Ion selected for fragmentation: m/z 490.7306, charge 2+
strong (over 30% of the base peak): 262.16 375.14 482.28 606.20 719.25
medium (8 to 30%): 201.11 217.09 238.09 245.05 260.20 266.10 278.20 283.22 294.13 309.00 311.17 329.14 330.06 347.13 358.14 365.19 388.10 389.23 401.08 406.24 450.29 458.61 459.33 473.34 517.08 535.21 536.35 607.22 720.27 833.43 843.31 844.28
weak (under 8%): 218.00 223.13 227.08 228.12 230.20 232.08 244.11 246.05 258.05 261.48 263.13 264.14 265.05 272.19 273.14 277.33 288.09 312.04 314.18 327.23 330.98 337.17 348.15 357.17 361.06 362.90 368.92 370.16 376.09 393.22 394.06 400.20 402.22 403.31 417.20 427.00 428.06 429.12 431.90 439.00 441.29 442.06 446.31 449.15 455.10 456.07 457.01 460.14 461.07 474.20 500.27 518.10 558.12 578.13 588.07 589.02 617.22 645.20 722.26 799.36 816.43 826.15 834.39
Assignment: M[Oxidation]NIAEQMK [99%]
Mass error: -0.0 ppm | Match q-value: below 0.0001 | Taxon: Bacillus subtilis | Precursor neutral mass: 979.447 Da | Stretches of unproven order: M7-K8
Marked peaks:
  606.20 y5
  375.14 b3
  262.16 b2
  719.25 y6
  607.22 y5 isotope
  535.21 y4
  278.20 y2
  406.24 y3
  245.05 b2-NH3
  833.43 y7
  720.27 y6 isotope
  388.10 y3-H2O
  358.14 b3-NH3
  347.13 a3
  536.35 y4 isotope
  260.20 y2-H2O
  376.09 b3 isotope
  244.11 b2-H2O
  357.17 b3-H2O

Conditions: The material is from Bacillus subtilis subsp. subtilis NCIB 3610 = ATCC 6051 = DSM 10. Cell pellets lysed in 6 M guanidine HCl with heating, methanol precipitation, reduction/alkylation (TCEP/CAA) in urea, overnight trypsin digestion, Strata-X desalting; peptides analysed by nanoLC-MS/MS on Orbitrap instruments. Conditions of this sample: strain: NCIB 3610; material: pellicle biofilm cells; time: 28 h. Enzyme used for proteolysis: trypsin. The experiment used HCD for fragmentation. The fragment scans are low resolution (about ±0.5 m/z).